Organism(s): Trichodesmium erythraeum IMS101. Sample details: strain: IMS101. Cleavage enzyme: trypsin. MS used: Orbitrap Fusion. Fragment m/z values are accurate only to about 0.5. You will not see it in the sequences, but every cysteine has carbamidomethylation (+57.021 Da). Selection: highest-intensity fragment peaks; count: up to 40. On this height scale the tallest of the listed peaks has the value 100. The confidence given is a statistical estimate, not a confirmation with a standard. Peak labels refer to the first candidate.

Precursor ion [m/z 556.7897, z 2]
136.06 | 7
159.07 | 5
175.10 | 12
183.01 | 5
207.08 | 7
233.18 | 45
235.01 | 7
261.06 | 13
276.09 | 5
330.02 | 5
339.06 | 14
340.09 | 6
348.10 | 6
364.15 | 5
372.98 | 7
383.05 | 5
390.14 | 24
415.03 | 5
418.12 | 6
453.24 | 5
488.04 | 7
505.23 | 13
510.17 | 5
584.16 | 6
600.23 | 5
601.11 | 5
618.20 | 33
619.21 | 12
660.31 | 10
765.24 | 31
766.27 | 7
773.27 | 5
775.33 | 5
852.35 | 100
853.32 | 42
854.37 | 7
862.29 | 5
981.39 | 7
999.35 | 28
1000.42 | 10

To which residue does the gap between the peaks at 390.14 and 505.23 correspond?
The difference is 115.09, which corresponds to aspartate (D), residue mass 115.03.

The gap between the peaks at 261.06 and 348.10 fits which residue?
The separation is 87.04, consistent with serine (S) at residue mass 87.03.

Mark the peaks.
y1 (175.10), a2 (233.18), b2 (261.06), y2 (276.09), b3-H2O (330.02), b3 (348.10), y6^2 (383.05), y3 (390.14), y4-NH3 (488.04), y4 (505.23), y5-H2O (600.23), y5 (618.20), y5 iso1 (619.21), y6 (765.24), y6 iso1 (766.27), y7 (852.35), y7 iso1 (853.32), y8-H2O (981.39), y8 (999.35), y8 iso1 (1000.42)

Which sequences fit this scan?
- IFSFLDNTR (confident, 99%)

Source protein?
TspO and MBR like proteins (Tery_1791, Q114M4), residues 100 to 108.

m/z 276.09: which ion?
Ion: y2. m/z: 276.09. Corresponds to the last 2 residues (TR), charge 1+.

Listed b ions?
b2 and b3.

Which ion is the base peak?
The peak at m/z 852.35 is the ion y7, which here means the last 7 residues (SFLDNTR), charge 1+.